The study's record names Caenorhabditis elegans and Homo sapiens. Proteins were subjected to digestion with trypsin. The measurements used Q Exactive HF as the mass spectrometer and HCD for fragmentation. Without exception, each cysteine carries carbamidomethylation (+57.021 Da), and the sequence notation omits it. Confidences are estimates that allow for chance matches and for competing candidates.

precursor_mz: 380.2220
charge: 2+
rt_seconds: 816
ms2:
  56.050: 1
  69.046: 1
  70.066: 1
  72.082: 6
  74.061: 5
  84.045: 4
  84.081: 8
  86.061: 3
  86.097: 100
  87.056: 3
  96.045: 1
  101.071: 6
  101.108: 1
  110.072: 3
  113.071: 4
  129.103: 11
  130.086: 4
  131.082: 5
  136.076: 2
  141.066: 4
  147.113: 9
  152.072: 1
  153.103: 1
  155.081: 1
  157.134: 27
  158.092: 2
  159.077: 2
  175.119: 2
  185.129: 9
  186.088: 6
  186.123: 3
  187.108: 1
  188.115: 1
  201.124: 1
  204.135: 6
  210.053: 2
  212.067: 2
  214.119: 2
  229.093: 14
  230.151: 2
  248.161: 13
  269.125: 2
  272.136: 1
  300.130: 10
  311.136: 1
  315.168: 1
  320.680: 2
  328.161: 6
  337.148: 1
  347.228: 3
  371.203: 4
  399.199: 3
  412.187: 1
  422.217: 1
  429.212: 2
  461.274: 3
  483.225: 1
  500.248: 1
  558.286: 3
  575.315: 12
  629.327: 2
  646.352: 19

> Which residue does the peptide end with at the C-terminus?
K, that is, lysine.

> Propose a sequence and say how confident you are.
{"LANNVTK": "99%"}

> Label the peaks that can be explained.
147.113 [y1]; 248.161 [y2]; 347.228 [y3]; 461.274 [y4]; 575.315 [y5]; 646.352 [y6]; 185.129 [b2]; 129.103 [y1-H2O]; 130.086 [y1-NH3]; 230.151 [y2-H2O]; 558.286 [y5-NH3]; 629.327 [y6-NH3]; 315.168 [y6-NH3(2+)]; 157.134 [a2]; 158.092 [int. AN-CO]; 186.088 [int. AN]; 186.123 [int. NV-CO]; 201.124 [int. VT]; 214.119 [int. NV]; 229.093 [int. NN]; 300.130 [int. ANN]; 328.161 [int. NNV]; 399.199 [int. ANNV]; 429.212 [int. NNVT]; 72.082 [imm V]; 74.061 [imm T]; 84.081 [imm K-NH3]; 86.097 [imm L/I]; 87.056 [imm N]; 101.108 [imm K]

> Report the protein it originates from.
Transcription factor BTF3 homolog (icd-1, Q18885, Caenorhabditis elegans), residues 123 to 129.